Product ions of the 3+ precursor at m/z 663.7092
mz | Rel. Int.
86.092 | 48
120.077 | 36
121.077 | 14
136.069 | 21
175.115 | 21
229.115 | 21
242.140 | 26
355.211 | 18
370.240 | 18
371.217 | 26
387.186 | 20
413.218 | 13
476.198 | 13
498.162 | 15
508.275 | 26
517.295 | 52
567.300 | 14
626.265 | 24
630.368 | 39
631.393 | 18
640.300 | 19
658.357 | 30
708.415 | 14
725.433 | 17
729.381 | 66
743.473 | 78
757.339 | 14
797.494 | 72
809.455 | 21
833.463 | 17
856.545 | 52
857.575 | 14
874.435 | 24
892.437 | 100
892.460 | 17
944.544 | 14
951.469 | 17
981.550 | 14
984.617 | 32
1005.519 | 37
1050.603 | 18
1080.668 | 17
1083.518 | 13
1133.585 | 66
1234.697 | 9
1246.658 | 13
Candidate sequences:
#1 KLTEADAYLQILIEQLK (highly likely, 90%)
Modified residues: none
Calculated monoisotopic mass: 1988.1194 Da
Precursor error: -6.8 ppm
Bonds covered: 6 of 16
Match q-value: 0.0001
Observed mass: 1988.106 Da
Fragment ions: 517.30 = y4, 567.30 = b10++, 729.38 = b7, 743.47 = y6, 856.55 = y7, 874.44 = b8-H2O, 892.44 = b8, 984.62 = y8, 1005.52 = b9, 1080.67 = y9-NH3, 1133.59 = b10, 1246.66 = b11

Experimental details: The specimen is from Homo sapiens. Cleavage enzyme: trypsin. MS used: TripleTOF 5600.